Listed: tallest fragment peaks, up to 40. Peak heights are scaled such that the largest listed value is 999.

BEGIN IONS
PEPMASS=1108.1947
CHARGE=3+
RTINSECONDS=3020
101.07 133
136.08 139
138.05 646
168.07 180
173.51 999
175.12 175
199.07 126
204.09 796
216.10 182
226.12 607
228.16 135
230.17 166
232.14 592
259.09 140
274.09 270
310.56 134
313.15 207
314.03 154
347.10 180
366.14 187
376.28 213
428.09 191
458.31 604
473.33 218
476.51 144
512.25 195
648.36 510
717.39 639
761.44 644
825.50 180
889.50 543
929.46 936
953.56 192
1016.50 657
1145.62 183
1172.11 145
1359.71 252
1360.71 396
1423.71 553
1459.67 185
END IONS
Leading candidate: [TMT6plex]-VATM[Oxidation]LQQQYDPQSQAEDQSPDSGDLLGR
Probability correct: 90%
Chemical formula: C135[13C]4H221N38[15N]O53S | Calculated monoisotopic mass: 3321.5622 Da | Precursor error: +0.0 ppm | Intensity explained: 66% | Bond coverage: 12 of 27 | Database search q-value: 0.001 | From protein: KICSTOR complex protein SZT2 (SZT2, Q5T011) | Location: 197-224 | Precursor neutral mass: 3321.562 Da | Stretches of unproven order: V1-M4, Y9-D10, P11-Q14, A15-Q18, P20-D21, S22-D24
Peak annotations:
929.46  y9
1016.50  y10
761.44  b5
717.39  y7
226.12  internal-PQ
458.31  y4
232.14  y2
1423.71  b10
889.50  b6
648.36  b4
1360.71  b10-CH4SO isotope
1359.71  b10-CH4SO
473.33  a3
313.15  internal-PQS
512.25  internal-PQSQA
953.56  b7-CH4SO
1459.67  y14
1145.62  b8
216.10  internal-QS
825.50  b6-CH4SO
175.12  y1
230.17  cleaved tag
136.08  imm. Y
101.07  imm. Q

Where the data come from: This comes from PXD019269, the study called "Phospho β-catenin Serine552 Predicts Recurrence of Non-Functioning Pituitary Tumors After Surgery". The sample material stems from Homo sapiens. Sample details: material: pituitary tumour tissue; clinical group: non-functioning pituitary tumour; extract: TiO2 phosphopeptide enrichment; tmt channels: non-invasive/non-recurrent (126), invasive (127, 129), recurrent (130); fraction: bRPLC fraction 7. Peptides were produced with trypsin as the protease. The measurements used LTQ Orbitrap as the mass spectrometer and HCD for fragmentation.